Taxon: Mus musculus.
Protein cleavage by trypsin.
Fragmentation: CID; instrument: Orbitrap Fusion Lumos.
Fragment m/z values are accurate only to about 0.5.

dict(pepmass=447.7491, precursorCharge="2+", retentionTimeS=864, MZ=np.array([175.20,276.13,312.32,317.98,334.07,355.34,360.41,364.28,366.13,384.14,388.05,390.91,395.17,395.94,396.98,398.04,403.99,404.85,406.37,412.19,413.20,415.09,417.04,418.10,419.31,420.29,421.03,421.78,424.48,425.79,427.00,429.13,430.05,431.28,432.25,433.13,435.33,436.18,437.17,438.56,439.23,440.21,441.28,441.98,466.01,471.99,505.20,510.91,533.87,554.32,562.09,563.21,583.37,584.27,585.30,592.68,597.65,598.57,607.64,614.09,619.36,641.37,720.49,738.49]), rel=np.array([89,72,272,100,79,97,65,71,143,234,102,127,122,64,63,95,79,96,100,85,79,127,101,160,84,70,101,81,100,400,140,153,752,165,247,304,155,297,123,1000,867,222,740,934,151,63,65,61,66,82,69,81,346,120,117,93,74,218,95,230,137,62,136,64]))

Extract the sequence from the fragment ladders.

Neutral mass 893.484 Da (precursor m/z 447.7491, 2+).

y ions: C-terminus first, starting mass water plus a proton (19.018):
y1 175.20: +156.18 = R
y2 312.32: +137.12 = H
y3 441.28: +128.96 = E
y4 554.32: +113.04 = L/I
y5 641.37: +87.05 = S
y6 738.49: +97.12 = P
MH+ exceeds the last y ion by 156.00, corresponding to R

b series | from N-terminus | start H+ (1.007):
b? 583.37: +582.36 = a gap, left open
b? 720.49: +137.12 = H
Step from the final b ion to the whole peptide (MH+ - H2O): 155.99 = R

Calculated mass 893.483 Da; matched peptide RPSLEHR. Telling L from I takes more than these masses.

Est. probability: 0.99
Interpreted peaks:
438.56 → p-H2O++
441.28 → y3
583.37 → b5
312.32 → y2
720.49 → b6
584.27 → b5 13C
175.20 → y1
554.32 → y4
738.49 → y6
641.37 → y5